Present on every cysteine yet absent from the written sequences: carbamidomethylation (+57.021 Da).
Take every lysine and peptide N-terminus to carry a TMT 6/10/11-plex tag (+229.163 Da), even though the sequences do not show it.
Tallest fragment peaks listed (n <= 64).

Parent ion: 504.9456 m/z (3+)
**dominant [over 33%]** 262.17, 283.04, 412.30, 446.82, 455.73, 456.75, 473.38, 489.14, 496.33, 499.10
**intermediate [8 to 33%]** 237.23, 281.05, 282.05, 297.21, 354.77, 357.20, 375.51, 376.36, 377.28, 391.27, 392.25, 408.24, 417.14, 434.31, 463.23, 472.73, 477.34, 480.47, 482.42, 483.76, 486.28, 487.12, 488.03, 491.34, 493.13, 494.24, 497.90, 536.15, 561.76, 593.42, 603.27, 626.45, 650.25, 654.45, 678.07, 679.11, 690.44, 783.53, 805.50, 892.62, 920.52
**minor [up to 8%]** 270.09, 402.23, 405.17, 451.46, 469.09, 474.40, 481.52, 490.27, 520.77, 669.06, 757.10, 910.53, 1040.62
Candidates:
  HLLDDSVLESR, near certain, 99%
Monoisotopic mass: 1511.8147 Da | Share of listed intensity explained: 46% | Species: Homo sapiens | Order not fixed by the main ion series: H1-L2, V7-L8, S10-R11
Fragment annotation:
| m/z | ion |
|---|---|
| 262.17 | y2 |
| 297.21 | b3²⁺ |
| 354.77 | b4²⁺ |
| 391.27 | y3 |
| 392.25 | y3 iso1 |
| 412.30 | b5²⁺ |
| 446.82 | b6-H2O²⁺ |
| 455.73 | b6²⁺ |
| 480.47 | b2 |
| 481.52 | b2 iso1 |
| 486.28 | y4-H2O |
| 496.33 | b7-H2O²⁺ |
| 499.10 | precursor-H2O³⁺ |
| 561.76 | b8²⁺ |
| 593.42 | b3 |
| 603.27 | y5 |
| 626.45 | b9²⁺ |
| 690.44 | y6 |
| 805.50 | y7 |
| 910.53 | b6 |
| 920.52 | y8 |

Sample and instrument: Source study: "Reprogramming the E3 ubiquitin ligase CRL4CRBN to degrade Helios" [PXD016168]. Organism(s): Homo sapiens. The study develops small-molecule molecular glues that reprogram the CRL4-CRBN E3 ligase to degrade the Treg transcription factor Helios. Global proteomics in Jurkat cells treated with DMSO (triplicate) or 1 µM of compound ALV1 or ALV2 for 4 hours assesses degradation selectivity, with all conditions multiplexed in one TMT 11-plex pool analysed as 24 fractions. Experimental condition: run type: fraction series; strain: Jurkat; material: cells; health: T-cell acute lymphoblastic leukemia cell line; time: 4 hours; tmt channels: vehicle (DMSO) x3, ALV1 1 µM, ALV2 1 µM; fraction: 19. The sample was digested using trypsin. How were the spectra acquired? On Orbitrap Fusion Lumos, using CID. Fragment masses are of low resolution, good to about 0.5 m/z.